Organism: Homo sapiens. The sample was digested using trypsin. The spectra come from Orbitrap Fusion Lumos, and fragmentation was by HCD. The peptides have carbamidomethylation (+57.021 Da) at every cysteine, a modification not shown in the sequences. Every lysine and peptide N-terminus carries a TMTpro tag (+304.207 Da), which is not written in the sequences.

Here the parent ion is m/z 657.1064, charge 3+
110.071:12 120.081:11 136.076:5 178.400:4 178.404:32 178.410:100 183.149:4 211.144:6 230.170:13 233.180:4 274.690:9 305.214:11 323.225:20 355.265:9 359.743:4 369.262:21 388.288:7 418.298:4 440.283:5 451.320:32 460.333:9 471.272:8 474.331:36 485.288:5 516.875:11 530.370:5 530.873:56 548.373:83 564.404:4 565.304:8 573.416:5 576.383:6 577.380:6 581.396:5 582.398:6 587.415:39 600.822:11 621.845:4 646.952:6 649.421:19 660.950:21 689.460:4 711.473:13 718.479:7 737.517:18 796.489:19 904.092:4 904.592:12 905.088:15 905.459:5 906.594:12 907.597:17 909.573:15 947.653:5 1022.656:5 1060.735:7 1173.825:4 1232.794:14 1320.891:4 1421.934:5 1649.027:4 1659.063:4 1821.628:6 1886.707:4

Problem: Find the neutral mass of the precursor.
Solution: The neutral mass is 1968.297 Da, from (m/z − 1.00728) × 3.

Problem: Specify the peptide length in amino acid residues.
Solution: 9 residues long.

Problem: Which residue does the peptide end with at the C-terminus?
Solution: Lysine [K].

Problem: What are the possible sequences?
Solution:
1. KPLIIFTPK (0.99)

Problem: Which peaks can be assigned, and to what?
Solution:
451.320	y1
548.373	y2
274.690	y2++
649.421	y3
796.489	y4
909.573	y5
1022.656	y6
1232.794	y8
737.517	b1
369.262	b1++
947.653	b3
474.331	b3++
1060.735	b4
530.873	b4++
1173.825	b5
587.415	b5++
1320.891	b6
660.950	b6++
1421.934	b7
711.473	b7++
183.149	internal-PL-CO
211.144	internal-PL
120.081	imm(F)
305.214	cleaved tag

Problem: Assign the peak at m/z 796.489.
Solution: The m/z 796.489 peak is y4, meaning the last 4 residues (FTPK), charge 1+.

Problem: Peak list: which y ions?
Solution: y1, y2, y3, y4, y5, y6 and y8.